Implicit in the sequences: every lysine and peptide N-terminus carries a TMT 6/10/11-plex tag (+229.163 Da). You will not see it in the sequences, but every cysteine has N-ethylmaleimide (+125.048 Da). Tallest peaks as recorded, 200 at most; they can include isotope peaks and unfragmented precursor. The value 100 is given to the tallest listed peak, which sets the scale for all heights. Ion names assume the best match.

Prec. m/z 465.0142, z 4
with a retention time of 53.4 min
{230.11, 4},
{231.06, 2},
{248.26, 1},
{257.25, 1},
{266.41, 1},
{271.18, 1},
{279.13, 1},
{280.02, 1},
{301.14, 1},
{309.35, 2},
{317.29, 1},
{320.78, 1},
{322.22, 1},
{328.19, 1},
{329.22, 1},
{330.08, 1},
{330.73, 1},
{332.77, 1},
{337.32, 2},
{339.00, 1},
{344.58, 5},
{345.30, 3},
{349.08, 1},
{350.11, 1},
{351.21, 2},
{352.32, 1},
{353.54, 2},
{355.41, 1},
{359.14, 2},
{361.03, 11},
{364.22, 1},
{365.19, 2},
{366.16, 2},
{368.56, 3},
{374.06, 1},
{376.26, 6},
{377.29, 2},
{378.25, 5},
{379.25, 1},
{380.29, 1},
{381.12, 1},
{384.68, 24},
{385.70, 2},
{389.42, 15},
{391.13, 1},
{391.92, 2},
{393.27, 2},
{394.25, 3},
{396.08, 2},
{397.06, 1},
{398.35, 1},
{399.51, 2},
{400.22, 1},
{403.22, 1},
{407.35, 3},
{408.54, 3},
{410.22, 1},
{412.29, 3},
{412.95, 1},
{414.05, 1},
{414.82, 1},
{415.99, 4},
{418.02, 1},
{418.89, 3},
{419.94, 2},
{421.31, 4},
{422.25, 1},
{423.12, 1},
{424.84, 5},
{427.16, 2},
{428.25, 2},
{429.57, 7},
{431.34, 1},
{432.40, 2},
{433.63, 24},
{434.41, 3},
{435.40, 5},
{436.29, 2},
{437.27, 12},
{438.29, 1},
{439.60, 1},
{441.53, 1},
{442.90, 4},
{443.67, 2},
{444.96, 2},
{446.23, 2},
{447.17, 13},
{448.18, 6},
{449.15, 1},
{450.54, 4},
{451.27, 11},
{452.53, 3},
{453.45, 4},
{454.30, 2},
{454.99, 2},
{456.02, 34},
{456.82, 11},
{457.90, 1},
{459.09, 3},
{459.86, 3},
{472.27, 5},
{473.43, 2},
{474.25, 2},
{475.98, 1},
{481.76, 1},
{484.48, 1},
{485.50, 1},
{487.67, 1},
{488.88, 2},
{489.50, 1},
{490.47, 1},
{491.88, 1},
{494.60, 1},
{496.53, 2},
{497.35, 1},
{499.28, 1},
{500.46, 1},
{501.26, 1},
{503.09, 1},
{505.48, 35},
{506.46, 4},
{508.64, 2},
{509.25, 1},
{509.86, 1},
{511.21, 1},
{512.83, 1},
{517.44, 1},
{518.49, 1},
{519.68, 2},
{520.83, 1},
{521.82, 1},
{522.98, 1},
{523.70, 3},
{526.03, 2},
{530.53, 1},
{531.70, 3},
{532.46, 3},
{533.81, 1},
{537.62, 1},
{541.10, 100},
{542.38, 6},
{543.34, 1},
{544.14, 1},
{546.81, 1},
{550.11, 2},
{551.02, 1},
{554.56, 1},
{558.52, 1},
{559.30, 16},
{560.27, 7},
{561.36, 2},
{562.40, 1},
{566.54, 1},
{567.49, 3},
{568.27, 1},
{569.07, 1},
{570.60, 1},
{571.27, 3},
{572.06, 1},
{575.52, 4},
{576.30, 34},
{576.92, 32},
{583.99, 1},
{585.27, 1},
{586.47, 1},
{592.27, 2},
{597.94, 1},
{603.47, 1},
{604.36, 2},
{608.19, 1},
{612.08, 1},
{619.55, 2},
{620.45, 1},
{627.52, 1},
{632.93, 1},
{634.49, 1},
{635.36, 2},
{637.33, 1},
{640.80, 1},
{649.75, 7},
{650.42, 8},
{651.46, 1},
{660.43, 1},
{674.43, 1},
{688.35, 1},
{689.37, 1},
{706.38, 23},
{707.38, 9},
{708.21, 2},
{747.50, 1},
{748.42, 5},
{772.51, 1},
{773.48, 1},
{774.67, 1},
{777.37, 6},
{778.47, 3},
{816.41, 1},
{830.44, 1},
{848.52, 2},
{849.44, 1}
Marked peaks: 376.26 y1, 456.02 y5^2, 505.48 y6^2, 541.10 y7^2, 361.03 y7^3, 576.30 y8^2, 384.68 y8^3, 433.63 y9^3, 472.27 b2, 559.30 b3, 706.38 b4, 777.37 b5, 389.42 b5^2, 473.43 b2 isotope, 560.27 b3 isotope, 707.38 b4 isotope, 778.47 b5 isotope
Peptide matches:
1. ELSFAAVSFYHK - very strong
PTMs: only the fixed ones
Chemical formula: C83[13C]8H135N17[15N]2O22
Calculated monoisotopic mass: 1856.0238 Da
Mass error: +2.1 ppm
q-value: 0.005
Species: Mus musculus
Measured neutral mass: 1856.028 Da
Stretches of unproven order: E1-L2, S8-H11

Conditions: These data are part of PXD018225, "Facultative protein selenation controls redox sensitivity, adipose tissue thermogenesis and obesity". The sample was sourced from Mus musculus. Protease: trypsin. Which instrument and fragmentation? LTQ Orbitrap Velos and CID. Low-resolution MS/MS; allow 0.5 m/z on fragment masses.